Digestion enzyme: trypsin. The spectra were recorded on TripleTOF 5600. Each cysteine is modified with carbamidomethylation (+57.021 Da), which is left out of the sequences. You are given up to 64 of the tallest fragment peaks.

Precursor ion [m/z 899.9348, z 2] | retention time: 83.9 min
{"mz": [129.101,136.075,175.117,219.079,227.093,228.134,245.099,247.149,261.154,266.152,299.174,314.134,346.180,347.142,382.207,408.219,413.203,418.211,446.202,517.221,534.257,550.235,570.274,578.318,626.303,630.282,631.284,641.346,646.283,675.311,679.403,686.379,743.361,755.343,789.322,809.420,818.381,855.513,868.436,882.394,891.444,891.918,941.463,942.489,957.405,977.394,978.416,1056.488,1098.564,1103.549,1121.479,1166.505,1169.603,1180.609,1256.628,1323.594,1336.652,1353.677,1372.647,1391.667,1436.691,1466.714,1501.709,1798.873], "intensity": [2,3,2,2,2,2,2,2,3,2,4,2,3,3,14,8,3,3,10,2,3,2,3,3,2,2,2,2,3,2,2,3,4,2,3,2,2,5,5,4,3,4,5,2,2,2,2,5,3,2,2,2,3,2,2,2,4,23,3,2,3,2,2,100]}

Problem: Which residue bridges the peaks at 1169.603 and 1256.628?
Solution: The step is 87.025; serine (S) has residue mass 87.032 and matches it.

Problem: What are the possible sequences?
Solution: VGAAM(+15.99)PSLDFDTAVFNK
Conf.: 0.99

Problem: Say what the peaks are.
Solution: 129.101 = a2; 228.134 = b3; 261.154 = y2; 299.174 = b4; 382.207 = b5-CH4SO; 408.219 = y3; 413.203 = int PSLD; 418.211 = a5; 446.202 = b5; 578.318 = y5; 630.282 = b7; 743.361 = b8; 941.463 = y8; 1056.488 = y9; 1169.603 = y10; 1256.628 = y11; 1336.652 = y12-NH3; 1353.677 = y12; 1391.667 = b14; 1436.691 = y13-CH4SO

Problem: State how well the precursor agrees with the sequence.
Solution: The calculated m/z is 899.9376, so the error is -3.2 ppm.

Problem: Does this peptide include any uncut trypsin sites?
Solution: None were missed.

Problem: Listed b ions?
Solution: b3, b4, b5, b7, b8 and b14.